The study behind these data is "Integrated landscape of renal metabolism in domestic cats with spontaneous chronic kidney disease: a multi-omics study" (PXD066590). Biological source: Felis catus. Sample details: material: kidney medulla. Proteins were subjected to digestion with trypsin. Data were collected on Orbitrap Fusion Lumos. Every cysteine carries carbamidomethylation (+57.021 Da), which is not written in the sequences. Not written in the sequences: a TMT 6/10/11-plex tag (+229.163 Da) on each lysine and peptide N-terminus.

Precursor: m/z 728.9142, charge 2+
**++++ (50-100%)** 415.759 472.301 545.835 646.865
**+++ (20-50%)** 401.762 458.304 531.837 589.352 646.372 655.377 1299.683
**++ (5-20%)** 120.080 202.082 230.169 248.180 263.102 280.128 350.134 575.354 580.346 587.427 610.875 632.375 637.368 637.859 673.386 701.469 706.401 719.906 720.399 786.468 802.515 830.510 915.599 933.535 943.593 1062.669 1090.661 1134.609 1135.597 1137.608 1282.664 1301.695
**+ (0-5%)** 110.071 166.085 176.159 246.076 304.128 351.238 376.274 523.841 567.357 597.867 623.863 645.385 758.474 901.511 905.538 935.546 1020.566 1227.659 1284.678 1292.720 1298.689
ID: KNELFSNF
Est. probability: 99%
Modified residues: only the fixed ones | Chemical formula: C62[13C]8H107N13[15N]2O18 | Monoisotopic mass: 1455.8128 Da | Mass error: +0.7 ppm | Backbone bonds with an ion: 7 of 7 | Protein: Na(+)/H(+) exchange regulatory cofactor NHE-RF (SLC9A3R1, A0ABI8AF27) | Protein's organism: Felis catus | Residues whose order the peaks leave open: none
Fragment annotation:
mz,ion
166.085,y1
280.128,y2
587.427,b1
701.469,b2
830.510,b3
943.593,b4
472.301,b4^2
1090.661,b5
545.835,b5^2
589.352,b6^2
646.372,b7^2
263.102,y2-NH3
350.134,y3-NH3
580.346,b6-H2O^2
637.368,b7-H2O^2
637.859,b7-NH3^2
802.515,a3
915.599,a4
1062.669,a5
719.906,precursor-H2O^2
720.399,precursor-NH3^2
202.082,int. SN
120.080,immonium F
230.169,cleaved tag